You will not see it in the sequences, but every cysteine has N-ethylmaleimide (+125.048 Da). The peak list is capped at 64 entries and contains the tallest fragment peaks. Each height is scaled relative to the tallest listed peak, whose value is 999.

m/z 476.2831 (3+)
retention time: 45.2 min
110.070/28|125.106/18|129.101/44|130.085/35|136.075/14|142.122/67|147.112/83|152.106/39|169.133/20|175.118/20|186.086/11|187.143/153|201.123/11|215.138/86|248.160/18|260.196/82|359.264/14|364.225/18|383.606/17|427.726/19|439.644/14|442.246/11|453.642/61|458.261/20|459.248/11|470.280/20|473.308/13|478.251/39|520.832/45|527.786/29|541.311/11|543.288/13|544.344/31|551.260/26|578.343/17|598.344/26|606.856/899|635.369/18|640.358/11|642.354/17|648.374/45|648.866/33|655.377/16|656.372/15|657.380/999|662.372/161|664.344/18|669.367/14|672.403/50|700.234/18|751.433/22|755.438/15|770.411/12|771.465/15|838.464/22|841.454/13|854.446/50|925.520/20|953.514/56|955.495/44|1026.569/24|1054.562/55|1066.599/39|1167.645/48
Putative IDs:
* LTGDRIVQANVLK, very high
Modifications: none; Precursor mass error: -2.0 ppm; Cleavages seen: 12 of 12; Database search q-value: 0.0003; Order not shown by the fragments: none
Marked peaks:
110.070/28 [unknown]|125.106/18 [unknown]|129.101/44 [y1-H2O]|130.085/35 [y1-NH3]|136.075/14 [unknown]|142.122/67 [unknown]|147.112/83 [y1]|152.106/39 [unknown]|169.133/20 [unknown]|175.118/20 [unknown]|186.086/11 [internal-AN]|187.143/153 [a2]|201.123/11 [unknown]|215.138/86 [b2]|248.160/18 [unknown]|260.196/82 [y2]|359.264/14 [y3]|364.225/18 [unknown]|383.606/17 [unknown]|427.726/19 [unknown]|439.644/14 [unknown]|442.246/11 [b8^2]|453.642/61 [unknown]|458.261/20 [unknown]|459.248/11 [unknown]|470.280/20 [p-H2O^3]|473.308/13 [y4]|478.251/39 [unknown]|520.832/45 [y9^2]|527.786/29 [unknown]|541.311/11 [unknown]|543.288/13 [b5]|544.344/31 [y5]|551.260/26 [unknown]|578.343/17 [y10^2]|598.344/26 [y11-NH3^2]|606.856/899 [y11^2]|635.369/18 [unknown]|640.358/11 [unknown]|642.354/17 [unknown]|648.374/45 [y12-H2O^2]|648.866/33 [y12-NH3^2]|655.377/16 [y6-NH3]|656.372/15 [b6]|657.380/999 [y12^2]|662.372/161 [unknown]|664.344/18 [unknown]|669.367/14 [unknown]|672.403/50 [y6]|700.234/18 [unknown]|751.433/22 [unknown]|755.438/15 [b7]|770.411/12 [unknown]|771.465/15 [y7]|838.464/22 [unknown]|841.454/13 [unknown]|854.446/50 [unknown]|925.520/20 [unknown]|953.514/56 [unknown]|955.495/44 [unknown]|1026.569/24 [unknown]|1054.562/55 [unknown]|1066.599/39 [unknown]|1167.645/48 [b11]

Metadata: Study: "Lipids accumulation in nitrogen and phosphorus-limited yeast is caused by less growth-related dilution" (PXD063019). The study covers Yarrowia lipolytica and Rhodotorula toruloides. Experimental condition: strain: IFO0880; material: cells; method: label-free data-dependent acquisition, Orbitrap Fusion Lumos. The digest was prepared with trypsin. Fragmentation used: HCD.